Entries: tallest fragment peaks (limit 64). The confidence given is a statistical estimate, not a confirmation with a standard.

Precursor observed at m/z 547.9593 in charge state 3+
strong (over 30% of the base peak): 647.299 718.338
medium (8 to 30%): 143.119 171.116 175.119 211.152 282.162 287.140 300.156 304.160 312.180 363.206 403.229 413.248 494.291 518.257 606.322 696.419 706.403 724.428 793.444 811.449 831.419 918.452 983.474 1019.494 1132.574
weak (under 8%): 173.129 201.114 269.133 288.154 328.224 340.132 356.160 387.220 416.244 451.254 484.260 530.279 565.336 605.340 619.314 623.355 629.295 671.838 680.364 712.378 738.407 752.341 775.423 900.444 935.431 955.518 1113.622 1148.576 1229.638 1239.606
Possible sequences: {"AVELPLTSLAEDVER": "99%"}
PTMs: none
Calculated mass: 1640.8621 Da
Precursor mass error: -3.7 ppm
Explained intensity: 62%
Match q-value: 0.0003
Peak labels: [(718.338, "y6+"), (647.299, "y5+"), (403.229, "y3+"), (793.444, "b8-H2O+"), (918.452, "y8+"), (1019.494, "y9+"), (831.419, "y7+"), (811.449, "b8+"), (143.119, "a2+"), (300.156, "b3+"), (518.257, "y4+"), (1132.574, "y10+"), (724.428, "b7+"), (175.119, "y1+"), (606.322, "y11-H2O++"), (304.160, "y2+"), (629.295, "y5-H2O+"), (900.444, "y8-H2O+"), (1229.638, "y11+")]

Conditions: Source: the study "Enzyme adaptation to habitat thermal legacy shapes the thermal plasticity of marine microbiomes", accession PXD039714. Native proteomes of marine sediment microbial communities from sites along a latitudinal temperature gradient were analysed by shotgun proteomics. The study asks whether enzyme thermal adaptation to habitat temperature (mean annual temperature and variability) explains microbiome thermal plasticity. Sample details: organism: marine sediment microbial community; material: marine sediment proteome. Digestion was done with trypsin. What were the spectra measured on? TripleTOF 5600.